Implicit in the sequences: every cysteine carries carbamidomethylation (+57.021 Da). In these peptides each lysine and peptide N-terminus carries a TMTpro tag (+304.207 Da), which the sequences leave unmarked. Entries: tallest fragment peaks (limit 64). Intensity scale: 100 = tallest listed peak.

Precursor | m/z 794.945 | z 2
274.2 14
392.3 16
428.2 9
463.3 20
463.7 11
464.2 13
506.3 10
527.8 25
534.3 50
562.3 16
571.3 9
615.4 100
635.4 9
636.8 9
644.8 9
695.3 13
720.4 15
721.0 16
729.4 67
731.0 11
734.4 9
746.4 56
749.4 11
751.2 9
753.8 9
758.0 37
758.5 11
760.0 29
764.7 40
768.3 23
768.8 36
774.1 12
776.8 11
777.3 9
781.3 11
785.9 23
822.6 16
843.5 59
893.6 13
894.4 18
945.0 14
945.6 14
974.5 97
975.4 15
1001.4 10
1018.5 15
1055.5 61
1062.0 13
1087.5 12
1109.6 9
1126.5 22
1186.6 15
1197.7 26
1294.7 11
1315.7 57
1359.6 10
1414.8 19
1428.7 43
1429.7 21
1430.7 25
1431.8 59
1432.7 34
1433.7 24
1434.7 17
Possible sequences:
  SAAPDLDLVEVR - 99%
PTMs: only the fixed ones; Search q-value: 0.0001; Neutral mass: 1587.875 Da; Order not shown by the fragments: P4-D5, L6-D7
Peak labels: y2 = 274.2; b1 = 392.3; b2 = 463.3; a3 = 506.3; b3 = 534.3; y5 = 615.4; b5 = 746.4; precursor-H2O²⁺ = 785.9; y7 = 843.5; b7 = 974.5; b7 M+1 = 975.4; y9 = 1055.5; b8 = 1087.5; y10-NH3 = 1109.6; y10 = 1126.5; b9 = 1186.6; y11 = 1197.7; b10 = 1315.7; b11 = 1414.8

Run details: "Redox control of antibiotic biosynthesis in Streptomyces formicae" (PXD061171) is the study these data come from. The sample under study is from Streptomyces formicae. Sample conditions: material: whole-cell biomass; medium: SFM agar; time: 5 days growth. Protease for the digest: trypsin. Measured on Orbitrap Eclipse (CID). Low-resolution MS/MS; allow 0.5 m/z on fragment masses.